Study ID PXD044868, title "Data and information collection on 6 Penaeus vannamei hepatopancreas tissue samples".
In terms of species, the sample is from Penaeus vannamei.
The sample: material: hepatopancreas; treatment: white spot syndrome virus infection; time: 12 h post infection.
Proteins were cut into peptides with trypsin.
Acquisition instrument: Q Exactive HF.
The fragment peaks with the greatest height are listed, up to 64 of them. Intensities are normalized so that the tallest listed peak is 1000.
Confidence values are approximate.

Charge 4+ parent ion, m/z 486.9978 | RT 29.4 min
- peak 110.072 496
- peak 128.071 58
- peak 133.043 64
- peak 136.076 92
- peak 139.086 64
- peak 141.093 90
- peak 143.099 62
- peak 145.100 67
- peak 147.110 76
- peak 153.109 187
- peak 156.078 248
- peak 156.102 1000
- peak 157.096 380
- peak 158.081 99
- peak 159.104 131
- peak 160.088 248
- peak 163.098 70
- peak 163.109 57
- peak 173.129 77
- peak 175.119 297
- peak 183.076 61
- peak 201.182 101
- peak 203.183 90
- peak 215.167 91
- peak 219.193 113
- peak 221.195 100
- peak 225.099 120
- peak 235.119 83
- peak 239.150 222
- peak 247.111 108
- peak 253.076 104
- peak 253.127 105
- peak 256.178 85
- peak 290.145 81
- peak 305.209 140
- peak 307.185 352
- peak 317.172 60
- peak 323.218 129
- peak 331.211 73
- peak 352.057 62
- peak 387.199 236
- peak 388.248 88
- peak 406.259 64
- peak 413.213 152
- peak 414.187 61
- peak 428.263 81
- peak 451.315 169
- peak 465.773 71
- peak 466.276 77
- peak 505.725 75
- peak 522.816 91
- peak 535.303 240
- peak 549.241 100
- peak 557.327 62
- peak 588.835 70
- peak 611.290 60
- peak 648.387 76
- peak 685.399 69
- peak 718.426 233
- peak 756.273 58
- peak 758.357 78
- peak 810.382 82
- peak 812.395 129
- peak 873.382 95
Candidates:
* [+304.2054]-TELTVSHDFSHPN[+0.9840]R, near certain
Modifications: an iTRAQ 8-plex tag on the N-terminus and deamidation on N13 | Theoretical neutral mass: 1943.9644 Da | Share of listed intensity explained: 22% | Bond coverage: 11 of 13 | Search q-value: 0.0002 | Precursor neutral mass: 1943.962 Da | Residues whose order the peaks leave open: T4-V5, S10-H11
Marked peaks: 110.072 immonium H, 175.119 y1, 290.145 y2, 387.199 y3, 406.259 b1, 505.725 y8^2, 535.303 b2, 549.241 y9^2, 611.290 y5, 648.387 b3, 758.357 y6, 873.382 y7